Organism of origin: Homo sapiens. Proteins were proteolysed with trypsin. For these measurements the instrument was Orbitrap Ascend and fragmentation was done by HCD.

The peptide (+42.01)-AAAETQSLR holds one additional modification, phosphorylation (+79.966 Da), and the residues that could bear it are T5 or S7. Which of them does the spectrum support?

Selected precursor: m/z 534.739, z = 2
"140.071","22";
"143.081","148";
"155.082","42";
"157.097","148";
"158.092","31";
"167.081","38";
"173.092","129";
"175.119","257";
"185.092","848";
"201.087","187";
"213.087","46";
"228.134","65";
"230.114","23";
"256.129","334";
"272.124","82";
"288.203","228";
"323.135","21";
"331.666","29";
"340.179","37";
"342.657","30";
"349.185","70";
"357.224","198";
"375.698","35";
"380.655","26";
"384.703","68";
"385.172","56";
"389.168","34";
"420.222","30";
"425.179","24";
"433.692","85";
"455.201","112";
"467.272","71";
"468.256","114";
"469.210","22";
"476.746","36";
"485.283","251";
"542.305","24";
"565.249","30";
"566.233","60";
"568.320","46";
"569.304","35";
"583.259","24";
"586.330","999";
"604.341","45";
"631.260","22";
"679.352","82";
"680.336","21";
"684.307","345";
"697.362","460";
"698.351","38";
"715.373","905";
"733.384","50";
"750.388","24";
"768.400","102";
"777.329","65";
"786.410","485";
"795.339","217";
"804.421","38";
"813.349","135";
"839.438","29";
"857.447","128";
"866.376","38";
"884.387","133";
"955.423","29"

Modified at S7: (+42.01)-AAAETQS(+79.97)LR. y3 at 455.201 and y4 at 583.259 will fit S7 but will not fit T5.

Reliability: 0.99
Fragment assignments:
| m/z | ion |
|---|---|
| 143.08 | int. AA |
| 157.10 | a2 |
| 158.09 | y1-17 |
| 167.08 | b2-18 |
| 173.09 | int. AE-28 |
| 175.12 | y1 |
| 185.09 | b2 |
| 201.09 | int. AE |
| 228.13 | a3 |
| 230.11 | int. TQ |
| 256.13 | b3 |
| 272.12 | int. AAE |
| 288.20 | y2 |
| 342.66 | y5(2+) |
| 357.22 | y3-98 |
| 385.17 | b4 |
| 433.69 | y7-18(2+) |
| 455.20 | y3 |
| 469.21 | y8-18(2+) |
| 485.28 | y4-98 |
| 565.25 | y4-18 |
| 566.23 | y4-17 |
| 583.26 | y4 |
| 586.33 | y5-98 |
| 684.31 | y5 |
| 715.37 | y6-98 |
| 786.41 | y7-98 |
| 795.34 | y6-18 |
| 813.35 | y6 |
| 857.45 | y8-98 |
| 866.38 | y7-18 |
| 884.39 | y7 |
| 955.42 | y8 |